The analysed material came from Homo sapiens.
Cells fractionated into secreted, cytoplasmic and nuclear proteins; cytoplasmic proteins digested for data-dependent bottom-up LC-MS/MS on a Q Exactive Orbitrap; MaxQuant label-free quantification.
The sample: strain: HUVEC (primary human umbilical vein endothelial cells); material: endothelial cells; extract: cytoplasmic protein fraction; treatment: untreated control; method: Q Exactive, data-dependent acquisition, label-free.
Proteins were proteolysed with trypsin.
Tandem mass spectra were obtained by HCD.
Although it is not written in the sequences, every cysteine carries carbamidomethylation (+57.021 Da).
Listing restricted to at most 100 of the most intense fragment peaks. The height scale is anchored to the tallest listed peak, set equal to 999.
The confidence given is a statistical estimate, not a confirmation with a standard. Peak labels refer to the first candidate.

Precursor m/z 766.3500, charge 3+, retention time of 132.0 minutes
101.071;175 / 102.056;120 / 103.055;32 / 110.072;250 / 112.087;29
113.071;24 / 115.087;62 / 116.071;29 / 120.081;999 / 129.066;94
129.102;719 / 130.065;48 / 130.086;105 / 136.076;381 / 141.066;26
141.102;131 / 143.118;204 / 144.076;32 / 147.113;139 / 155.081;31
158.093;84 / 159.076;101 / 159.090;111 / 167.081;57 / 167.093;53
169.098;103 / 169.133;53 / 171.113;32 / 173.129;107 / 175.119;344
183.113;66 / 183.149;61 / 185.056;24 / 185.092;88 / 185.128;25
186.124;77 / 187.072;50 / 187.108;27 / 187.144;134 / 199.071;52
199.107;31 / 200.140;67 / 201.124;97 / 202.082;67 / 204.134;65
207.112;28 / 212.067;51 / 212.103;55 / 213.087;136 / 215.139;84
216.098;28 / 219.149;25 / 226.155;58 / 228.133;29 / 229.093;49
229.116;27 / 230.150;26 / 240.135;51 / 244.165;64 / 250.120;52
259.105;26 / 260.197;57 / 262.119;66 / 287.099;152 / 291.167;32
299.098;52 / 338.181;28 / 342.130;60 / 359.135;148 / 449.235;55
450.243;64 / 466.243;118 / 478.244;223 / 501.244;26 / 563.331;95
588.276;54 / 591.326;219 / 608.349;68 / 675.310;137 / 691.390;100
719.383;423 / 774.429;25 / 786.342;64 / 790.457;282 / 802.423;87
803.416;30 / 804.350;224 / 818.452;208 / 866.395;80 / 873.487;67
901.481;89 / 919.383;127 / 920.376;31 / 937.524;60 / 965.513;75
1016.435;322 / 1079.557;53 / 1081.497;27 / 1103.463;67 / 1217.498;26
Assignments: y1 at 175.119 | y2 at 338.181 | y3 at 501.244 | y4 at 588.276 | y5 at 675.310 | y6 at 804.350 | y7 at 919.383 | y8 at 1016.435 | y9 at 1103.463 | b4 at 478.244 | b5 at 591.326 | b6 at 719.383 | b7 at 818.452 | b8 at 965.513 | b9 at 1079.557 | y1-NH3 at 158.093 | y6-H2O at 786.342 | a4 at 450.243 | a5 at 563.331 | a6 at 691.390 | a7 at 790.457 | a8 at 937.524 | int(PDE) at 342.130 | Q immonium at 101.071 | E immonium at 102.056 | R-NH3 immonium at 112.087 | F immonium at 120.081 | Y immonium at 136.076
Candidates, best first:
* RSSFLQVFNN[Deamidated]SPDESSYYR: 0.65
* RSSFLQVFN[Deamidated]NSPDESSYYR: 0.15
* RSSFLQVFNNSPDESSYYR with an M+1 precursor: 0.10
Protein match: Protein transport protein Sec23A (SEC23A, Q15436) | Taxon: Homo sapiens | Observed mass: 2296.028 Da